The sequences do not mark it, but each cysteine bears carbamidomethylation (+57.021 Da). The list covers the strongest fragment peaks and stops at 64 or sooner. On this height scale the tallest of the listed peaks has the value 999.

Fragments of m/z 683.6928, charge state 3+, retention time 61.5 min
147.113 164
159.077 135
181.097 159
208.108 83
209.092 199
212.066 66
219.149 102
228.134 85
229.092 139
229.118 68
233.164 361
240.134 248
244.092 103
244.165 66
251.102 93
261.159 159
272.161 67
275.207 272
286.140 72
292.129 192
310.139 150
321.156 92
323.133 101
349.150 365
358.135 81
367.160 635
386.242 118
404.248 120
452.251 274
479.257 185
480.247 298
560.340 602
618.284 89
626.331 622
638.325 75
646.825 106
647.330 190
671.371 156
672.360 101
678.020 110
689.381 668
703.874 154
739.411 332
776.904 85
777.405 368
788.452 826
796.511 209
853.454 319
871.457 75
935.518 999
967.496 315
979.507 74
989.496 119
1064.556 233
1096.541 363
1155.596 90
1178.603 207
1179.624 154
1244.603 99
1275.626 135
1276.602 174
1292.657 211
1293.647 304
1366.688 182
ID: QPTGLFINNEFVEGVEKK
ID confidence: high, 99%
Mods: none; Molecular formula: C93H145N23O29; Precursor error: -0.6 ppm; Share of listed intensity explained: 71%; Cleavages seen: 11 of 17; Protein: Aldehyde dehydrogenase (SMACR_08869, A0A8S8ZEQ2); Protein positions: 19-36; Species: Sordaria macrospora; Residues whose order the peaks leave open: Q1-L5, F6-I7, G14-V15
What each peak is: 147.113: y1, 275.207: y2, 404.248: y3, 560.340: y5, 689.381: y6, 788.452: y7, 935.518: y8, 1064.556: y9, 1178.603: y10, 1292.657: y11, 646.825: y11++, 776.904: y13++, 386.242: y3-H2O, 272.161: y5-NH3++, 671.371: y6-H2O, 672.360: y6-NH3, 1275.626: y11-NH3, 208.108: b2-H2O, 209.092: b2-NH3, 310.139: b3-NH3, 367.160: b4-NH3, 479.257: b5-H2O, 480.247: b5-NH3, 626.331: b6-H2O, 739.411: b7-H2O, 853.454: b8-H2O, 967.496: b9-H2O, 1096.541: b10-H2O, 1244.603: b11-NH3, 678.020: parent-NH3+++, 159.077: TG internal, 228.134: IN internal, 229.092: NN internal, 229.118: VE internal, 233.164: LF-CO internal, 244.092: NE internal, 261.159: LF internal, 286.140: VEG internal, 358.135: NNE internal

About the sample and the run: Source organism: Sordaria macrospora. Proteogenomics study refining the genome annotation of the model fungus Sordaria macrospora by combining database searches, six-frame translation and de novo peptide sequencing. Wild-type mycelium was grown in different media (BMM, CM, SWG) and for different times (2 to 7 days) to cover developmental and physiological states, including detection of A-to-I RNA editing events. Digestion was done with trypsin.